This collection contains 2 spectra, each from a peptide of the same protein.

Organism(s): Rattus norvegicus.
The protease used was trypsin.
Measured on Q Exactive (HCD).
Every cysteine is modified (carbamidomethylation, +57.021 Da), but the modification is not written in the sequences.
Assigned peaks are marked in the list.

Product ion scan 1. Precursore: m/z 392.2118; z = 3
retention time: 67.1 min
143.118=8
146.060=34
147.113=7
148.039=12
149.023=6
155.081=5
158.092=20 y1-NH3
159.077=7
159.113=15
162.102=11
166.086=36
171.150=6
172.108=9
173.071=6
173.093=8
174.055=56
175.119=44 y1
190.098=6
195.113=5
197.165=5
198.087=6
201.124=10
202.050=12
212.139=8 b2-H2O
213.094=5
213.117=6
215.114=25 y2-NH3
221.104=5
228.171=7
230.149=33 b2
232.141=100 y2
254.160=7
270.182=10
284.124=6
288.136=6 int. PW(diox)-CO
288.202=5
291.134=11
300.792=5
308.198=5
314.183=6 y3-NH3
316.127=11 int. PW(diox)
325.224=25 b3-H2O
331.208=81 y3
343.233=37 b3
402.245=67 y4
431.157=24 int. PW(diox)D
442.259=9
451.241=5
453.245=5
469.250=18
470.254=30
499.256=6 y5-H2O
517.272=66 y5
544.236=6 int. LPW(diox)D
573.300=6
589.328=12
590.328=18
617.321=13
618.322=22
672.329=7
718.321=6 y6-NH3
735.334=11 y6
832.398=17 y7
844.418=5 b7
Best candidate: TKLPW(diox)DAVGR
Match confidence: 90%
Runners-up: -

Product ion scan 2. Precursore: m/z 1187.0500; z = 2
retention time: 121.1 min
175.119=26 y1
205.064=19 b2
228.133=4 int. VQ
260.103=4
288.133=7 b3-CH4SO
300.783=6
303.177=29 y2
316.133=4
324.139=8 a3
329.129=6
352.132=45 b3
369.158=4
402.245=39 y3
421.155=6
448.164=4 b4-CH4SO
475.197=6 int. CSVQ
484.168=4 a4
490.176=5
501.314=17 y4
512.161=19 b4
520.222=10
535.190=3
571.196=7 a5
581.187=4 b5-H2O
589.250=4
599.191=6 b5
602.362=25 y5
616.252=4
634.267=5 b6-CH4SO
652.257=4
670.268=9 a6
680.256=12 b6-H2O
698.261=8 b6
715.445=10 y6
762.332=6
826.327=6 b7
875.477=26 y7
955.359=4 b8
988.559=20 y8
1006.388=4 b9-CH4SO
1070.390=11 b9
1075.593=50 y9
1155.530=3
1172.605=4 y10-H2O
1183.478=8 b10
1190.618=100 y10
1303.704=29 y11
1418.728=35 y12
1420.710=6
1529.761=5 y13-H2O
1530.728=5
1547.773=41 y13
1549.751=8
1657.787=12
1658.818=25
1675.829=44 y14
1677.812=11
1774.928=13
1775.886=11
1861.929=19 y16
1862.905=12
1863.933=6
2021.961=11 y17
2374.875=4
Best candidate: M(ox)GFCSVQEDIN(deam)SLCLTVVQR
Match confidence: 99%
Runners-up: -

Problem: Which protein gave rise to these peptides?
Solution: Hydroxymethylglutaryl-CoA synthase, mitochondrial (Hmgcs2, P22791).

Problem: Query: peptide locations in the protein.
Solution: MGFCSVQEDINSLCLTVVQR (93-112), TKLPWDAVGR (117-126).

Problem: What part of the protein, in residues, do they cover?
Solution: The coverage comes to 30 of 508 residues, or 6%.